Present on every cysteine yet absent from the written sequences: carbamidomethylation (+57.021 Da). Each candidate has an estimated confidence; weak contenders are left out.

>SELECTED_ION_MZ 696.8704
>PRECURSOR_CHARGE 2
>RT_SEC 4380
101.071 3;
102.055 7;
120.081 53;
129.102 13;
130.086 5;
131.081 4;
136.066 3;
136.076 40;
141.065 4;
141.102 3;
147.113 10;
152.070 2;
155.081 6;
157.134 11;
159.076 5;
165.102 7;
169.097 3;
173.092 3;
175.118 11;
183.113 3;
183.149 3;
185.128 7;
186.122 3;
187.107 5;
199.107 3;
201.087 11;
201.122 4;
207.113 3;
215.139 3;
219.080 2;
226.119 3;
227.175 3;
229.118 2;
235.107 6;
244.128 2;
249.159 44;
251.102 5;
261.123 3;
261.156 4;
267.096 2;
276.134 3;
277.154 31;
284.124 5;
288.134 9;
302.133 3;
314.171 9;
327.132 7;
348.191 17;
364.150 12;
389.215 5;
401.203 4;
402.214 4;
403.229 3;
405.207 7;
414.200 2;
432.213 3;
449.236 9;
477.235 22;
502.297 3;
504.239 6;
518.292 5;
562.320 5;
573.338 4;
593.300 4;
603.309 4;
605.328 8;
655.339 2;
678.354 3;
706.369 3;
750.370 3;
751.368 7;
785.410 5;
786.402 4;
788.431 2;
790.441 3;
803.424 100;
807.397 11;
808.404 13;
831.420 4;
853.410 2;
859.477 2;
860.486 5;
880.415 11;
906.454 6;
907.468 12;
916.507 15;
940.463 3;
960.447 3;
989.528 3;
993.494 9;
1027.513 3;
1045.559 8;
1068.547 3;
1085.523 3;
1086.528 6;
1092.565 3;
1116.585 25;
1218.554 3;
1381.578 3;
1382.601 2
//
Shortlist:
  LYAEIPTSLGNSK (0.95)
Elemental formula: C62H101N15O21; Error: -2.4 ppm; Bonds covered: 10 of 12; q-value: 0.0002; From protein: Uncharacterized protein (AXG93_1774s1250, A0A176W3H7); Protein's organism: Marchantia polymorpha; Measured neutral mass: 1391.726 Da; Residues the ladder does not order: L1-Y2, N11-S12
Fragment annotation:
- y1 +K, 147.113
- y4 +GNS, 405.207
- y5 +L, 518.292
- y6 +S, 605.328
- y7 +T, 706.369
- y8 +P, 803.424
- y8^2+, 402.214
- y9 +I, 916.507
- y11 +AE, 1116.585
- b2 +LY, 277.154
- b3 +A, 348.191
- b4 +E, 477.235
- b10, 1045.559
- y1-H2O, 129.102
- y1-NH3, 130.086
- y8-H2O, 785.410
- y8-NH3, 786.402
- a2, 249.159
- a4, 449.236
- internal AE-CO, 173.092
- internal SL-H2O, 183.113
- internal PT, 199.107
- internal AE, 201.087
- internal SL, 201.122
- internal YA-CO, 207.113
- internal YA, 235.107
- internal AEI, 314.171
- internal YAE, 364.150
- Imm-E, 102.055
- Imm-Y, 136.076

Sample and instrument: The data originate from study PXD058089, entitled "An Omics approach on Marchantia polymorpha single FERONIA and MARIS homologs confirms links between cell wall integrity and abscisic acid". The biological source of the sample is Marchantia polymorpha. The sample: run type: fraction series; material: thallus with rhizoids; pooled conditions: Tak-1, Tak-2, Mpfer-1, Mpmri-1; extract: strong cation exchange fractionation; fraction: SCX fraction 6. Digestion of the proteins employed trypsin. Which instrument and fragmentation? Q Exactive Plus and HCD.